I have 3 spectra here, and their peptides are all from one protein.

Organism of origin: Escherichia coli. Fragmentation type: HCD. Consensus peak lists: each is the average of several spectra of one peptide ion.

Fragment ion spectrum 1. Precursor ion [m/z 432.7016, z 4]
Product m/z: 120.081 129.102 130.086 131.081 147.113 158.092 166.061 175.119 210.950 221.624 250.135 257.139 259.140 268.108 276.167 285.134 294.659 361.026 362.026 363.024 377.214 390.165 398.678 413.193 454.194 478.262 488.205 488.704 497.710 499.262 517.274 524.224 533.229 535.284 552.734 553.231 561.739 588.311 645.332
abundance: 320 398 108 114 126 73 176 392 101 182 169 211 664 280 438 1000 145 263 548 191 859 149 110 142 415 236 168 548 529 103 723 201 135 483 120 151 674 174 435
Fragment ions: b2 285.134 | y3 377.214 | y5-H2O 517.274 | b11++ 561.739 | y2-NH3 259.140 | b9-H2O++ 488.704 | b9++ 497.710 | y5 535.284 | y2 276.167 | y7-H2O 645.332 | b8++ 454.194 | y1 175.119 | imm F 120.081 | y4 478.262 | a2 257.139 | b10-H2O++ 524.224 | y6-H2O 588.311 | b11-NH3++ 553.231 | b7++ 390.165 | y6-H2O++ 294.659 | b3 413.193 | b10++ 533.229 | b11-H2O++ 552.734 | y1-NH3 158.092
Ranked matches:
1. FHQGGHDQSAGAGTTTR (0.99)

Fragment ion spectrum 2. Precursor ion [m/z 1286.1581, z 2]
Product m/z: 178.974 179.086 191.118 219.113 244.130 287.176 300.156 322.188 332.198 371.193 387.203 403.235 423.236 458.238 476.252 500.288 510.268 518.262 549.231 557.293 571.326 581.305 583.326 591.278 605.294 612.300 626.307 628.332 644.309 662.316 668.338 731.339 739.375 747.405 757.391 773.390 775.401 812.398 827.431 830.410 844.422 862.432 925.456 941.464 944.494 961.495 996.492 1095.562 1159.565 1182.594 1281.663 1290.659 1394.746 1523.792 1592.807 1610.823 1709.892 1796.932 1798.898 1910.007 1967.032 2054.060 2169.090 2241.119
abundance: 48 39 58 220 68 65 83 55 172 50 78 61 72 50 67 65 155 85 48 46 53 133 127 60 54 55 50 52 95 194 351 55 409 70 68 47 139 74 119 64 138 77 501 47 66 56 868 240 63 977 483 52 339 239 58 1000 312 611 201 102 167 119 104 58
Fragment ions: y15 1610.823 | y11 1182.594 | y9 996.492 | y17 1796.932 | y8 925.456 | y12 1281.663 | y7 739.375 | y6 668.338 | y13 1394.746 | y16 1709.892 | y10 1095.562 | y14 1523.792 | b2 219.113 | b7 662.316 | b3 332.198 | y19 1967.032 | y4 510.268 | b8 775.401 | b9-H2O 844.422 | y5 581.305 | y20 2054.060 | y21 2169.090 | y18 1910.007 | b7-H2O 644.309 | b5 518.262 | int(IAD) 300.156 | b9 862.432 | y3 423.236 | a8 747.405 | b8-H2O 757.391 | b12-H2O 1159.565 | b4 403.235 | a2 191.118 | y15-H2O 1592.807 | b10 961.495 | y2 322.188 | b6 605.294 | b13 1290.659 | int(AIAD) 371.193
Ranked matches:
1. FAIADSGLSVSELVSVAWASASTFR (0.99)

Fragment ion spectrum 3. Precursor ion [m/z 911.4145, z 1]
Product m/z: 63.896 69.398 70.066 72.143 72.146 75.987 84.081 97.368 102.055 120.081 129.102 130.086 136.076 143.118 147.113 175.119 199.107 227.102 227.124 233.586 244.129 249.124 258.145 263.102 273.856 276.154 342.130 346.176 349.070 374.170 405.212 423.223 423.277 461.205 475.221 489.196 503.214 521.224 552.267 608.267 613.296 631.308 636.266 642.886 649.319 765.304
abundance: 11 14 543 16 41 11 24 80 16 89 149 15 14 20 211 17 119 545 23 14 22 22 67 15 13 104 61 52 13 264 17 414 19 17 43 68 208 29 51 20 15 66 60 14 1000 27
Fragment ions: y5 649.319 | int(PE) 227.102 | imm P 70.066 | y3 423.223 | int(PEF) 374.170 | y1 147.113 | int(PEFE) 503.214 | y1-H2O 129.102 | int(PE-CO) 199.107 | y2 276.154 | imm F 120.081 | b4 489.196 | y2-H2O 258.145 | y5-H2O 631.308 | int(DPE) 342.130 | b5 636.266 | y4 552.267 | b6 765.304 | imm K-NH3 84.081 | a5 608.267 | a4 461.205 | y3-H2O 405.212 | imm E 102.055 | b2 263.102
Ranked matches:
1. FDPEFEK (0.99)

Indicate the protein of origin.
Catalase-peroxidase (katG, P13029).

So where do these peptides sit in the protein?
FHQGGHDQSAGAGTTTR (18-34), FDPEFEK (382-388), FAIADSGLSVSELVSVAWASASTFR (455-479).

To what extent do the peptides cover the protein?
Coverage = 49/726 residues = 7%.